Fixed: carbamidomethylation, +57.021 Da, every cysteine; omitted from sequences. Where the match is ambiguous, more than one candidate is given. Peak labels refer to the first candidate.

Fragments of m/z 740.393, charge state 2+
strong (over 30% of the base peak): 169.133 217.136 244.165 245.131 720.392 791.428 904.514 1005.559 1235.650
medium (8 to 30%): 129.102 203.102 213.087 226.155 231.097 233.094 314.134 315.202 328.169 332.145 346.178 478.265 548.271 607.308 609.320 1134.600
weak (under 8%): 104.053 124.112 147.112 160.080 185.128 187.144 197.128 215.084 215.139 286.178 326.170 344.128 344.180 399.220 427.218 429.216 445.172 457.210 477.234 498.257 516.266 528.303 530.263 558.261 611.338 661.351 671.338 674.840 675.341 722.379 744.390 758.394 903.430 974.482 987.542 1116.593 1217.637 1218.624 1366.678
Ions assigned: 147.112: y1; 244.165: y2; 315.202: y3; 478.265: y4; 607.308: y5; 720.392: y6; 791.428: y7; 904.514: y8; 1005.559: y9; 1134.600: y10; 1235.650: y11; 1366.678: y12; 245.131: b2; 346.178: b3; 129.102: y1-H2O; 226.155: y2-H2O; 987.542: y9-H2O; 1116.593: y10-H2O; 1217.637: y11-H2O; 609.320: y11-H2O(2+); 674.840: y12-H2O(2+); 675.341: y12-NH3(2+); 328.169: b3-H2O; 457.210: b4-H2O; 558.261: b5-H2O; 671.338: b6-H2O; 217.136: a2; 185.128: LA internal; 187.144: TL-CO internal; 197.128: TL-H2O internal; 203.102: TE-CO internal; 213.087: TE-H2O internal; 215.084: MT-H2O internal; 215.139: TL internal; 231.097: TE internal; 233.094: MT internal; 286.178: TLA internal; 314.134: TET-H2O internal; 326.170: ETL-H2O internal; 332.145: TET internal; 344.180: ETL internal; 477.234: ALEY internal; 104.053: M immonium
Putative peptide: LMTETLALEYAPK (99%)
Chemical formula: C67H110N14O21S
Theoretical neutral mass: 1478.7691 Da
Matched intensity: 80%
Bond coverage: 12 of 12
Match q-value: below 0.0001
Protein: Glucose-1-dehydrogenase (BATR1942_20675, A0ABM5M4J9)
Species: Bacillus atrophaeus
Precursor neutral mass: 1478.771 Da

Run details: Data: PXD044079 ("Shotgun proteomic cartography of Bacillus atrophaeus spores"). The biological material was derived from Bacillus atrophaeus ATCC 9372. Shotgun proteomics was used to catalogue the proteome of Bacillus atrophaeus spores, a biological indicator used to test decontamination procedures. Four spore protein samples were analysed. Recorded for this sample: strain: ATCC 9372; material: spores; extract: SDS-PAGE single band, trypsin digest. The digestion used trypsin. Spectra were acquired on Q Exactive HF.